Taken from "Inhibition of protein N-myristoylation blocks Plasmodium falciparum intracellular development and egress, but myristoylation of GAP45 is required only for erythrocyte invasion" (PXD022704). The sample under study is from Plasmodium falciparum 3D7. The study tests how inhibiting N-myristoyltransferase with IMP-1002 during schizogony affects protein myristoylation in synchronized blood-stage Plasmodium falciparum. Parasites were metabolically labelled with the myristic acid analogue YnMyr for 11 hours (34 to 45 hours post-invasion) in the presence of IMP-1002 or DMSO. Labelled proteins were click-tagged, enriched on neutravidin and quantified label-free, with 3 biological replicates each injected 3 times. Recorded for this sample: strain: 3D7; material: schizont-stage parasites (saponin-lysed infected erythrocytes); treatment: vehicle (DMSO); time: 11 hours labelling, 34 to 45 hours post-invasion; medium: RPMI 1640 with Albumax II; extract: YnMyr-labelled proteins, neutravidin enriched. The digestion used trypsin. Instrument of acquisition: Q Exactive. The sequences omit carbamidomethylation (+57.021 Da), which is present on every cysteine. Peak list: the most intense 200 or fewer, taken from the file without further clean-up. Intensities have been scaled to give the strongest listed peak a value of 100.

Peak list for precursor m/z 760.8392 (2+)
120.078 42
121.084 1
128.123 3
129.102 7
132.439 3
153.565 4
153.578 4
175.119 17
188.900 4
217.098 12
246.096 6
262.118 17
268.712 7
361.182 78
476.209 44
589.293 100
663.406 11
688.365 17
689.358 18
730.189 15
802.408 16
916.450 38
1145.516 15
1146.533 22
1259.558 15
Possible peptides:
* FNNNDNNVIDGER: secure, 99%
Mods: none
Monoisotopic mass: 1519.6651 Da
Precursor mass error: -0.9 ppm
Intensity explained: 77%
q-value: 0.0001
Source protein: SCD domain-containing protein (PF3D7_1456500, Q8IKR4)
Protein positions: 984-996
Protein's organism: Plasmodium falciparum
Observed mass: 1519.664 Da
Residues the ladder does not order: F1-N2, N4-D5, G11-E12
Fragment assignments: 120.078 -> imm F, 175.119 -> y1, 262.118 -> b2, 361.182 -> y3, 476.209 -> y4, 589.293 -> y5, 688.365 -> y6, 802.408 -> y7, 916.450 -> y8, 1145.516 -> y10, 1259.558 -> y11